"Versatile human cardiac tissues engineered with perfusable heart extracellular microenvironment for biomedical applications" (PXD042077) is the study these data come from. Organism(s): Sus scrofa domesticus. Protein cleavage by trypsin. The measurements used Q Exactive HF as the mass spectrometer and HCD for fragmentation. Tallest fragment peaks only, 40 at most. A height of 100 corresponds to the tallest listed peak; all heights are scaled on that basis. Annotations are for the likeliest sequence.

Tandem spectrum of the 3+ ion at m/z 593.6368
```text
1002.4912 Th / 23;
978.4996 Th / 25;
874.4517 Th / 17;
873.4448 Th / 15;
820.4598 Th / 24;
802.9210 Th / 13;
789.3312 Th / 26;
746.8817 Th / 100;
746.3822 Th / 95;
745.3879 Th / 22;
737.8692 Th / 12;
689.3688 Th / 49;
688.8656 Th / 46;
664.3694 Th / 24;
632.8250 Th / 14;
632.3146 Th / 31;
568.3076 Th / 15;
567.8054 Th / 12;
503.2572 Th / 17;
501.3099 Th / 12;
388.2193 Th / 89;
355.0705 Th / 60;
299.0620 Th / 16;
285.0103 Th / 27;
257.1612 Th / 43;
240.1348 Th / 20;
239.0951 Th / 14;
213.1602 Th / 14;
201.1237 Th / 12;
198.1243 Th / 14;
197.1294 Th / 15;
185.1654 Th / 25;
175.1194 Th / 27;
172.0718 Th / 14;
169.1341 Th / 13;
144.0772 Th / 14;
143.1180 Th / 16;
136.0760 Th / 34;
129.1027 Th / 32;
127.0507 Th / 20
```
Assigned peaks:
| m/z | ion |
|---|---|
| 388.2193 | y4+ |
| 501.3099 | y5+ |
| 664.3694 | y6+ |
| 820.4598 | y8+ |
| 789.3312 | b7+ |
| 129.1027 | y1-H2O+ |
| 874.4517 | y9-NH3+ |
| 136.0760 | imm. Y |
Ranked matches:
  YLHGTGC[Carbamidomethyl]VAGVYLPGSK 0.90
Modifications: carbamidomethylation on C7
Molecular formula: C80H123N21O23S
Calculated mass: 1777.8821 Da
Precursor mass error: +3.6 ppm
Intensity explained: 23%
Bonds covered: 5 of 16
Order taken from the database: Y1-C7, V8-A9, G10-V11, P14-K17